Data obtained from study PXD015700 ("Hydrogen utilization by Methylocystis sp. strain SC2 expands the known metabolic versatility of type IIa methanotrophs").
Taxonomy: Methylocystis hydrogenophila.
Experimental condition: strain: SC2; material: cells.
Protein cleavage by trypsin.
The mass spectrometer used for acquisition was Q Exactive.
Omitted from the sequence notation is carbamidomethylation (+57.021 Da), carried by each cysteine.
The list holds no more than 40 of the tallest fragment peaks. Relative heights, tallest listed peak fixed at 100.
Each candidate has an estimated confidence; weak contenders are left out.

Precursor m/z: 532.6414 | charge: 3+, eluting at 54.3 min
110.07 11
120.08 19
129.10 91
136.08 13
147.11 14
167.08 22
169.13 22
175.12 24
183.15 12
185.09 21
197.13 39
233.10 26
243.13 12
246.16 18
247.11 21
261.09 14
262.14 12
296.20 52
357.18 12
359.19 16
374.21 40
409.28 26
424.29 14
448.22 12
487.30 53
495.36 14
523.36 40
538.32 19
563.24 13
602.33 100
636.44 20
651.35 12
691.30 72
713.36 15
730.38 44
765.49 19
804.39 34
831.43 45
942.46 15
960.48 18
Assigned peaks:
175.12  y1 +R
246.16  y2 +A
374.21  y3 +Q
487.30  y4 +I
602.33  y5 +D
730.38  y6 +Q
831.43  y7 +T
960.48  y8 +E
424.29  b4
523.36  b5 +V
636.44  b6 +L
765.49  b7 +E
357.18  y3-NH3
713.36  y6-NH3
942.46  y8-H2O
495.36  a5
169.13  internal VP-CO
197.13  internal VP
243.13  internal LE
296.20  internal VPV
409.28  internal PVVL
538.32  internal PVVLE
Possible sequences:
1. KVPVVLETQDIQAR [0.99]
Chemical formula: C70H122N20O22
Error: -1.2 ppm
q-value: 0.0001
Precursor neutral mass: 1594.902 Da
Residues whose order the peaks leave open: K1-V4